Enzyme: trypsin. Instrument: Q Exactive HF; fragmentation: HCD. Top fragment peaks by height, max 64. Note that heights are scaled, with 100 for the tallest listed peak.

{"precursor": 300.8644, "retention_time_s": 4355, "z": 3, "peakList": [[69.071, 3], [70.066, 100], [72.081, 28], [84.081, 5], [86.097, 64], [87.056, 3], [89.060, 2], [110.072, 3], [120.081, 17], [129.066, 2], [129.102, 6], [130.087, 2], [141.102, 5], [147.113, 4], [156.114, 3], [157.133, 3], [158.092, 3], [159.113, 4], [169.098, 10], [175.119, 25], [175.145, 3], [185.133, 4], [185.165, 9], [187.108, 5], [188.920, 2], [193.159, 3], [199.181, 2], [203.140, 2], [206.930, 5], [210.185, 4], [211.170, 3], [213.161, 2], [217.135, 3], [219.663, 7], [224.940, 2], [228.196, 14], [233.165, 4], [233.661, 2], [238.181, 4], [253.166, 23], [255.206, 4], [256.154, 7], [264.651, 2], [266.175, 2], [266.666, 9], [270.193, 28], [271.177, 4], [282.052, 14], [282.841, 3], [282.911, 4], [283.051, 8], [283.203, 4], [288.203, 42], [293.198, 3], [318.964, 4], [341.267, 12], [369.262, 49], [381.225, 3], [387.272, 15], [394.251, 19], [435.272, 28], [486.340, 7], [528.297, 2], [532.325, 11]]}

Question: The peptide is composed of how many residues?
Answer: Length: 7 residues.

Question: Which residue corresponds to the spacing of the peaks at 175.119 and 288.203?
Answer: The peaks are 113.084 apart, matching leucine or isoleucine (L/I) with residue mass 113.084.

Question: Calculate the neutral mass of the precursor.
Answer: The neutral mass is 899.571 Da, from (m/z − 1.00728) × 3.

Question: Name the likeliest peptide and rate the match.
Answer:
  IRVPFLR (very strong)

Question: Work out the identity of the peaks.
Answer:
m/z 70.066: P immonium
m/z 72.081: V immonium
m/z 86.097: L/I immonium
m/z 120.081: F immonium
m/z 158.092: y1-17
m/z 175.119: y1
m/z 185.133: b3(2+)
m/z 233.661: b4(2+)
m/z 253.166: b2-17
m/z 266.666: y4(2+)
m/z 270.193: b2
m/z 271.177: y2-17
m/z 288.203: y2
m/z 341.267: a3
m/z 369.262: b3
m/z 394.251: y6(2+)
m/z 435.272: y3
m/z 532.325: y4

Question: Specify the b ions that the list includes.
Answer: b2, b3 and b4.

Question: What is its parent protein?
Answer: Ribosomal RNA processing protein 36 homolog (RRP36, Q96EU6), residues 101 to 107 (other genes whose proteins hold it: 1).